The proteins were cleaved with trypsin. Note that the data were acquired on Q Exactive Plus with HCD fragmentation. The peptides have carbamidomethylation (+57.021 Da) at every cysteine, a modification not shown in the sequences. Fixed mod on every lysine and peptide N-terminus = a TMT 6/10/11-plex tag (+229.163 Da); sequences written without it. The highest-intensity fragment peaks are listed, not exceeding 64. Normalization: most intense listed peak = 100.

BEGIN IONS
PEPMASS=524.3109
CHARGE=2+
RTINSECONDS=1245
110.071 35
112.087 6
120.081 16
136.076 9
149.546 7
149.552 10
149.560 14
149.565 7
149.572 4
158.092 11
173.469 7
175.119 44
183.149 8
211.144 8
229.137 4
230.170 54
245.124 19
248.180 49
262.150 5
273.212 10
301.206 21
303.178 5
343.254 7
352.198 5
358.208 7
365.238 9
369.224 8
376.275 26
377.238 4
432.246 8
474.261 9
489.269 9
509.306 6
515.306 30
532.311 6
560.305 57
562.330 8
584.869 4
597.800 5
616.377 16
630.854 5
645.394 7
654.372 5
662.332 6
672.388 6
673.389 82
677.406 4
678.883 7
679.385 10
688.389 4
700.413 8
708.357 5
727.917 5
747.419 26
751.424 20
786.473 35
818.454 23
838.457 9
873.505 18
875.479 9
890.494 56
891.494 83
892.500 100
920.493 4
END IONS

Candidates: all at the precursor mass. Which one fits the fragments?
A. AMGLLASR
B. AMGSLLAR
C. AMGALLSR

Answer: C

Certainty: 99%
Ion assignments: imm. R-NH3 112.087; y1-NH3 158.092; y1 175.119; whole tag 230.170; y2-NH3 245.124; y2 262.150; a1 273.212; b1 301.206; y3-NH3 358.208; b2 432.246; b3 489.269; parent-H2O^2+ 515.306; a4 532.311; b4 560.305; y6 616.377; a5 645.394; b5 673.389; y7 747.419; b6 786.473; b7 873.505